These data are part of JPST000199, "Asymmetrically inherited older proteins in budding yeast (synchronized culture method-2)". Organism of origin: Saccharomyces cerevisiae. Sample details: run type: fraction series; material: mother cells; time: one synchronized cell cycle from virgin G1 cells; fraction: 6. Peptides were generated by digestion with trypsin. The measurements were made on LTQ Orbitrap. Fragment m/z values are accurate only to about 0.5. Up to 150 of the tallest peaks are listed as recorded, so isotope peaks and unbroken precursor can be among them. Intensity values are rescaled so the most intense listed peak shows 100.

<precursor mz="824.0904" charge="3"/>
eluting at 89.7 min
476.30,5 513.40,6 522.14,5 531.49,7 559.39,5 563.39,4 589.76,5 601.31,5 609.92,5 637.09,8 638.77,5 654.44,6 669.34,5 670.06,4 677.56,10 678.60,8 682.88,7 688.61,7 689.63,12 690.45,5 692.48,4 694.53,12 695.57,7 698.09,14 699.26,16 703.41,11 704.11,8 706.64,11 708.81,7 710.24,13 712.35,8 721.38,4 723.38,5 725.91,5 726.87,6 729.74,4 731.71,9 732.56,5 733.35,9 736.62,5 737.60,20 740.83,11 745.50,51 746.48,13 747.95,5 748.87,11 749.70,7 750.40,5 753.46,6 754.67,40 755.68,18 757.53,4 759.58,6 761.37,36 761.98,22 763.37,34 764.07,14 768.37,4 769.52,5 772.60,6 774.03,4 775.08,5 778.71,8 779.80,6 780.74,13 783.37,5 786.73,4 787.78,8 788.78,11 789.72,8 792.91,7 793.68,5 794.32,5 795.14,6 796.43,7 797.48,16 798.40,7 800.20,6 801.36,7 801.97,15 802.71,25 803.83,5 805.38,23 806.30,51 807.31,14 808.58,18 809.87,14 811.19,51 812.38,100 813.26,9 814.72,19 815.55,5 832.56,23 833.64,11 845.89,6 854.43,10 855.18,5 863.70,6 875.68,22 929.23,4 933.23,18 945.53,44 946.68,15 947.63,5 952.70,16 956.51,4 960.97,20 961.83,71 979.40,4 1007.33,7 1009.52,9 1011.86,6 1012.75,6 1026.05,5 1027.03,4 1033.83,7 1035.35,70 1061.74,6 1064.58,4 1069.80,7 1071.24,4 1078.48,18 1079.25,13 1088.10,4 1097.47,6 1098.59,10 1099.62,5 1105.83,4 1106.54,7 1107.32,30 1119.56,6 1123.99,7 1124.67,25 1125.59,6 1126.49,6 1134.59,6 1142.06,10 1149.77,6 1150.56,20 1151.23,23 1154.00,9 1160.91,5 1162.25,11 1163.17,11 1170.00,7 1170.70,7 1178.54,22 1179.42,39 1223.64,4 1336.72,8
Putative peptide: IGSGSFGDIYHGTNLISGEEVAIK[Label:13C(6)]
Estimated confidence: 0.99
Next best: none
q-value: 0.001
Protein match: Casein kinase I homolog HRR25 (HRR25, P29295)
Protein positions: 15-38
Species: Saccharomyces cerevisiae
Annotated peaks: y18++ (961.83), y19++ (1035.35), y23++ (1179.42), y21++ (1107.32), y16++ (875.68), y11 (1178.54), y22++ or b23-H2O++ (1150.56), y14++ (737.60), y17++ (933.23), y20++ (1078.48), y6 (694.53), b14++ (704.11), y13 (1336.72), y6 13C (695.57), b11 (1134.59), b8 (721.38), y10 (1064.58)